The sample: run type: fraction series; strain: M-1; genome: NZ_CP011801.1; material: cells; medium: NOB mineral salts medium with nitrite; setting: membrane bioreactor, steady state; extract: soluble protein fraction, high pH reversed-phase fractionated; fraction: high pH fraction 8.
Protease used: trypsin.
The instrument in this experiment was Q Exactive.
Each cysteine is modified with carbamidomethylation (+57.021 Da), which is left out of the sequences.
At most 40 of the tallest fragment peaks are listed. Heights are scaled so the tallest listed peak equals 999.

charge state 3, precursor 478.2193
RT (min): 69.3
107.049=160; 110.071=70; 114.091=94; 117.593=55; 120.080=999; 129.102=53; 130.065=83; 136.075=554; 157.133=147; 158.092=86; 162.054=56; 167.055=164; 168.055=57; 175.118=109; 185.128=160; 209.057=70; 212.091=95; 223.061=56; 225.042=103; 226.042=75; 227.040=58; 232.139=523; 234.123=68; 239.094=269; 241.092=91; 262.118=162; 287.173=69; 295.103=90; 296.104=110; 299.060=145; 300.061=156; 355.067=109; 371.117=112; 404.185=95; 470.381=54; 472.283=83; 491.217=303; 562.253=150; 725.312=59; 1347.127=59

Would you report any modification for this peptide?
No, nothing to report.

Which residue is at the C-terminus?
Arginine, i.e. R.

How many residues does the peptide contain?
The peptide has 13 residues.

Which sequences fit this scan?
LAFNFDYASGDGR [very strong, 99%]

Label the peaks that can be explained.
175.12 y1, 232.14 y2, 404.19 y4, 491.22 y5, 562.25 y6, 725.31 y7, 185.13 b2, 158.09 y1-NH3, 157.13 a2, 234.12 int. FN-CO, 262.12 int. FN, 120.08 imm F, 136.08 imm Y

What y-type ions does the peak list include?
y1, y2, y4, y5, y6 and y7.

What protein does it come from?
Alginate export domain-containing protein (NITMOv2_4425, A0A0K2GIM6), residues 410 to 422.

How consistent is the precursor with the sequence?
The computed m/z is 478.2212; the error is therefore -4.1 ppm.

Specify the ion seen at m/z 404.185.
The peak at m/z 404.185 is y4: the last 4 residues (GDGR), charge 1+.